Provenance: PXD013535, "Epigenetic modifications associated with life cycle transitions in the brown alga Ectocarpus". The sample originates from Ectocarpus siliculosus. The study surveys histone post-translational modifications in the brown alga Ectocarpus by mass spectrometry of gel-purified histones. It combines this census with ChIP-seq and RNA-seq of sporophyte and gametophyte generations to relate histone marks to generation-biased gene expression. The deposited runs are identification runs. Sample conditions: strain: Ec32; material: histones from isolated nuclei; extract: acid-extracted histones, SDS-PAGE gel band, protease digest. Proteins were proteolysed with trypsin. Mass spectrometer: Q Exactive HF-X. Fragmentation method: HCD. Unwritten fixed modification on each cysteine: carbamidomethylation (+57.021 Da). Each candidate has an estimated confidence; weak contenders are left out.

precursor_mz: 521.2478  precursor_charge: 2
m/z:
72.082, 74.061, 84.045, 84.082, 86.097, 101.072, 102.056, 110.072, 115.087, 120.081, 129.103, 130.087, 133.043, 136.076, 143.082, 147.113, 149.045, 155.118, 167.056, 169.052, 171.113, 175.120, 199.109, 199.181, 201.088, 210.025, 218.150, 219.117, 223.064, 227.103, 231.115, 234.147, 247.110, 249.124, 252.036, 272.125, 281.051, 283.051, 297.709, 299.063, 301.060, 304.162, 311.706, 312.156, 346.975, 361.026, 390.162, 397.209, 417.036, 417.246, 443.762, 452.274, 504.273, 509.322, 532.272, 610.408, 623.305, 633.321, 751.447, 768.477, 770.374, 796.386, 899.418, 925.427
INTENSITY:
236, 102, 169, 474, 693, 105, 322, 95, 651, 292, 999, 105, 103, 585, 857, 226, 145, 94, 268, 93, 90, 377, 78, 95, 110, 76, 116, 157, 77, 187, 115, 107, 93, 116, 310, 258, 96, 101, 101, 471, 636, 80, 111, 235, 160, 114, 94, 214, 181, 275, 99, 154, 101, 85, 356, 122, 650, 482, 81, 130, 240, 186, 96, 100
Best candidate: AAEFPEYSK, 99%
Modifications: none
Elemental formula: C48H68N10O16
Precursor error: -0.4 ppm
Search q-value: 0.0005
Taxon: Ectocarpus siliculosus
Measured neutral mass: 1040.481 Da
Residues the ladder does not order: P5-E6
Fragment annotation:
147.113: y1
234.147: y2
397.209: y3
623.305: y5
312.156: y5++
770.374: y6
899.418: y7
143.082: b2
272.125: b3
129.103: y1-H2O
130.087: y1-NH3
115.087: a2
84.045: Imm-E-H2O
84.082: Imm-K-NH3
102.056: Imm-E
120.081: Imm-F
136.076: Imm-Y